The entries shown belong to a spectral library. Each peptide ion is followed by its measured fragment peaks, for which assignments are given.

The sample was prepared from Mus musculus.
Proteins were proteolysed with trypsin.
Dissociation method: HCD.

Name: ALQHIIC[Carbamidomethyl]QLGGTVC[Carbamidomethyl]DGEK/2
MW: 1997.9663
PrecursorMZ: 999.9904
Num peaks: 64
147.113 17 y1
157.134 8 a2
175.119 11
185.128 7 b2
215.937 34
223.156 11 internal HI-28
251.150 12 internal HI
301.128 9
313.188 13 b3
326.146 28
333.177 43 y3
364.234 8 internal HII
379.209 13 internal LQH
422.252 35 a4
448.204 20 y4
450.246 88 b4
461.212 7
462.133 7
489.209 11
535.335 36 a5
563.239 7
563.331 100 b5
590.220 7 y5-18
608.234 42 y5
676.415 45 b6
707.301 17 y6
836.433 12 b7
837.396 7
843.899 31 y15(2+)
865.373 21 y8
898.925 8 y16-18(2+)
899.418 15 y16-17(2+)
900.404 7
905.911 10
907.925 9 y16(2+)
922.394 66 y9
964.502 22 b8
967.980 8
969.507 8
982.466 16
990.973 11 precursor-18(2+)
991.485 21 precursor-17(2+)
991.975 20
992.463 10
1035.467 32 y10
1077.589 23 b9
1134.587 8
1146.509 16 y11-17
1163.538 17 y11
1191.623 7 b11
1292.671 7 b12
1306.558 8 y12-17
1323.570 67 y12
1373.709 8
1374.731 8 b13-17
1419.621 7 y13-17
1436.652 90 y13
1509.721 25
1510.710 45
1512.678 7
1549.750 36 y14
1587.822 14
1666.783 9 b15
1686.787 9 y15
Confidence: almost certain

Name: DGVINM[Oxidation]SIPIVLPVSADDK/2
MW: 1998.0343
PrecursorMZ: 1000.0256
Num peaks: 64
147.113 8 y1
175.119 15
183.149 8 internal IP-28
211.144 7 internal IP
216.709 5
216.734 20
226.119 5
243.135 5
244.130 5 a3
262.086 8 internal NM[Oxidation]
272.125 14 b3
310.214 6 internal PIV
331.105 7
385.204 5 b4
414.473 5
423.296 6 internal IPIV
444.190 12
454.230 6
462.199 5 internal INM[Oxidation]S
482.224 6 b5-17
488.214 4
535.238 10 y5
585.252 6 internal PVSADD
600.289 5
629.257 7 b6-17
646.284 5 b6
654.348 4
695.420 6
698.279 7
706.440 10
707.432 5
713.353 5 y7-18
715.305 11 b7-18
731.356 63 y7
733.340 6
783.434 5
801.371 4
811.374 5
828.391 11 b8-18
829.380 7 b8-17
844.437 14 y8
846.400 7 b8
934.398 5
936.387 7
943.503 11 y9
944.469 5
959.461 5
969.417 5
983.483 5
991.482 8
1057.527 5
1076.560 5
1091.575 5
1153.648 100 y11
1159.558 5
1190.633 8
1191.617 7
1266.715 7 y12
1340.633 5
1353.738 12 y13
1354.692 14
1355.728 6
1358.659 5
1614.839 6 y15
Confidence: almost certain

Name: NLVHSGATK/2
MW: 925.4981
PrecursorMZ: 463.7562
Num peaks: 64
70.066 22
72.082 8 imm. V
73.048 8
84.081 9 imm. K-17
86.097 10 imm. L/I
87.056 2 a1
88.040 3
91.058 15
110.072 9 imm. H
115.087 4
127.087 3
129.102 15 y1-18
130.087 6 y1-17
136.076 9
147.113 11 y1
149.045 10
150.046 3
155.082 6
167.056 15
168.056 5
175.119 5
183.113 7
185.165 2
200.140 32 a2
211.108 3 b2-17
217.308 7
223.064 7
225.043 4
228.134 15 b2
248.161 3 y2
263.944 2
272.172 13
299.062 5
300.659 5 y6(2+)
327.202 4 b3
333.868 2
341.018 9
342.019 22
343.017 11
350.194 3 y7(2+)
350.889 3
358.981 3
359.029 42
360.029 100
361.026 48
376.215 3 y4
385.258 2
392.191 33
411.729 4
424.248 3
429.088 2
430.090 48
430.157 3
431.087 22
446.122 3
447.116 3
454.758 6 precursor-18(2+)
512.211 3
570.355 4
600.312 7 y6
629.299 5
686.322 8
697.432 3
699.376 5 y7
Confidence: almost certain

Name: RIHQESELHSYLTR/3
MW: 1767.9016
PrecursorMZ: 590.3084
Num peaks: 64
128.107 11
129.102 72
130.086 27
136.075 40 imm. Y
147.113 45
175.119 49 y1
192.999 11
199.107 12
200.104 10
200.140 22
209.104 12
210.026 12
216.171 33
217.134 13
228.135 27
230.081 23
234.146 17
240.099 21
245.129 76
251.150 18 internal IH
268.161 12 b4(2+)
273.125 21
306.702 20
321.179 14
325.187 11
332.681 18 b5(2+)
376.198 21 b6(2+)
379.703 10 y6-18(2+)
388.705 39 y6(2+)
407.251 13 b3
431.714 14 b7-18(2+)
440.717 37 b7(2+)
445.249 13 y7(2+)
552.311 25 y4
558.298 13
565.792 12 b9(2+)
572.282 21
572.348 17
573.338 37
580.799 14
581.290 37
582.278 26
584.304 51 precursor-18(3+)
639.346 100 y5
664.348 12 b5
701.357 14
750.368 15 y12(2+)
760.308 17
761.305 18
776.402 55 y6
863.410 11 b7-17
869.490 12
870.342 11
871.337 18
877.465 11
880.425 54 b7
888.354 30
919.451 16
929.426 21
951.459 17
965.514 15 a8
976.495 10 b8-17
993.506 46 b8
994.523 18
Confidence: almost certain

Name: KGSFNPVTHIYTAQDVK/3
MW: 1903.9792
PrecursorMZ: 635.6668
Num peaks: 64
136.076 30 imm. Y
147.113 58 y1
152.082 27
173.128 13 internal VT-28
175.119 28
199.180 14
201.123 15 internal VT
215.961 26
229.118 13
246.181 80 y2
371.202 17
470.753 22
475.746 21 b9-18(2+)
484.750 50 b9(2+)
507.174 14
517.238 25 b5-17
526.278 15
534.271 30 b5
537.785 20 y9(2+)
538.276 12
541.295 25 b10(2+)
560.310 17 y5
563.218 13
572.216 45
578.298 13
613.619 17
617.328 17
618.312 18
622.827 14 b11(2+)
626.316 13
627.252 33
628.945 15
629.996 17 precursor-17(3+)
661.353 31 y6
664.344 14 b12-18(2+)
673.344 13 b12(2+)
676.378 46
686.366 19 y12(2+)
698.388 19
719.363 21
730.388 19 b7
772.891 15 b14(2+)
773.382 15
777.426 27
796.384 17
811.473 19
813.426 21 b8-18
814.416 12 b8-17
821.891 14 b15-17(2+)
822.404 15
824.413 100 y7
830.408 52 b15(2+)
831.429 59 b8
832.442 21
862.391 14
867.417 18
888.955 22 y16(2+)
890.516 14
937.501 42 y8
940.510 21
968.490 26 b9
1074.567 16 y9
1081.544 13
1175.600 12 y10
Confidence: almost certain

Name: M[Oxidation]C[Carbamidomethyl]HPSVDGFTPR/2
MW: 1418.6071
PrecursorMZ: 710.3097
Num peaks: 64
101.071 4
102.055 4
110.071 34 imm. H
120.081 4 imm. F
129.102 18
130.086 5
136.075 5
138.066 4
147.113 10
165.069 8
171.113 3
173.128 4
175.119 16 y1
201.123 5
226.118 3
235.118 9 internal HP
244.165 4
255.145 6 y2-17
258.144 3
265.119 3
272.114 9
272.171 7 y2
290.125 9
298.096 4 internal C[Carbamidomethyl]H
308.074 9 b2
322.140 3
336.113 10
354.122 20
381.133 18 b3-64
390.199 3
417.137 4 a3
445.130 22 b3
488.246 7 y9(2+)
547.774 13 y10-18(2+)
556.778 22 y10(2+)
577.308 30 y5
636.786 3 y11(2+)
646.330 22
655.778 3
656.287 3
662.306 4
663.331 3
664.797 3
669.798 3
671.317 4
671.838 6
675.308 3 y6-17
678.308 21 precursor-64(2+)
679.850 3
680.348 4
680.849 6
692.328 17 y6
693.316 3
700.849 7
701.318 6
701.811 8
791.404 3 y7
832.393 5
843.314 4 b7
878.429 10 y8
919.434 7
931.456 3
975.488 100 y9
1112.540 9 y10
Confidence: almost certain